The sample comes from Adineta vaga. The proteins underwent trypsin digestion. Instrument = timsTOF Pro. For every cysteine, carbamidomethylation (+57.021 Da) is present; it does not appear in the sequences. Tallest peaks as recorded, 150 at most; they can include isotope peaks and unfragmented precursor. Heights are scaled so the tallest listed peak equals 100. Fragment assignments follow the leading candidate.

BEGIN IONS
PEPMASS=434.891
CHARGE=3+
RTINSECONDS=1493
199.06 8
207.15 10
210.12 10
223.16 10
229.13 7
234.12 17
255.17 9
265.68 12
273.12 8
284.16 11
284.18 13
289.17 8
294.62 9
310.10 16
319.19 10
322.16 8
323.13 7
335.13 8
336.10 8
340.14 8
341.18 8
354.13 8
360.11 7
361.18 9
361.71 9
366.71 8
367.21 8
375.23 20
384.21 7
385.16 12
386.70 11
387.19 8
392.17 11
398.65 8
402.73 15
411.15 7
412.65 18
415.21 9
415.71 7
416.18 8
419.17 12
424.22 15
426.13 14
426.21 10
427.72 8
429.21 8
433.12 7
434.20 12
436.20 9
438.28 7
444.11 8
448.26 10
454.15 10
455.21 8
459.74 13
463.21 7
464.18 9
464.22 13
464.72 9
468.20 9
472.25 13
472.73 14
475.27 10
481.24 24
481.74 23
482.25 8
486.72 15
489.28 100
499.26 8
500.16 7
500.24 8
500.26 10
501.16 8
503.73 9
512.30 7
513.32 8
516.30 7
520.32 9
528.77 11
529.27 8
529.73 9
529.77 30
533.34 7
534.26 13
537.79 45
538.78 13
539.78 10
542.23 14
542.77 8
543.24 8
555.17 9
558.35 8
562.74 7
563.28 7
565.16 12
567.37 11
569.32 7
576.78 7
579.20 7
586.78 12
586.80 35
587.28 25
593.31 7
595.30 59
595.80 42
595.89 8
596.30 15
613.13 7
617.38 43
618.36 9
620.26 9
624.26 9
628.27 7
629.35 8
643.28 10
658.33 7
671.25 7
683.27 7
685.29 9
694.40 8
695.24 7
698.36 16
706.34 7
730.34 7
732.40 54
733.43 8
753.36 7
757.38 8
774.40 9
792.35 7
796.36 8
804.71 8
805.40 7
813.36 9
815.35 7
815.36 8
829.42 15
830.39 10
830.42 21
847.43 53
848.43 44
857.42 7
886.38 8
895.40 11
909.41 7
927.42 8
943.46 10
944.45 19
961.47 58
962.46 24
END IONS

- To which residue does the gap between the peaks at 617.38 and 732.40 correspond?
  It works out to 115.02, which fits aspartate (D) (residue mass 115.03).

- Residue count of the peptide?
  Number of residues: 11.

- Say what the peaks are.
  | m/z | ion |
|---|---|
| 375.23 | y3 +ISR |
| 489.28 | y4 +N |
| 617.38 | y5 +K |
| 732.40 | y6 +D |
| 366.71 | y6^2+ |
| 847.43 | y7 +D |
| 424.22 | y7^2+ |
| 961.47 | y8 +N |
| 481.24 | y8^2+ |
| 537.79 | y9^2+ +L |
| 595.30 | y10^2+ +D |
| 472.25 | y4-NH3 |
| 829.42 | y7-H2O |
| 830.39 | y7-NH3 |
| 415.21 | y7-H2O^2+ |
| 943.46 | y8-H2O |
| 944.45 | y8-NH3 |
| 472.73 | y8-NH3^2+ |
| 528.77 | y9-H2O^2+ |
| 586.78 | y10-NH3^2+ |
| 415.71 | y7-H2O^2+ M+1 |
| 481.74 | y8^2+ M+1 |
| 482.25 | y8^2+ M+2 |
| 529.27 | y9-H2O^2+ M+1 |
| 595.80 | y10^2+ M+1 |
| 596.30 | y10^2+ M+2 |
| 848.43 | y7 M+1 |

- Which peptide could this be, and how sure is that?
  * LDLNDDKNISR: 99%

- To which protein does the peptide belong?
  EF-hand domain-containing protein (EDS130_LOCUS6773, A0A813VK64, Adineta ricciae), residues 159 to 169 (shared; other genes: 6).

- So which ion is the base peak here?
  For m/z 489.28, the assignment is y4: the last 4 residues (NISR), charge 1+.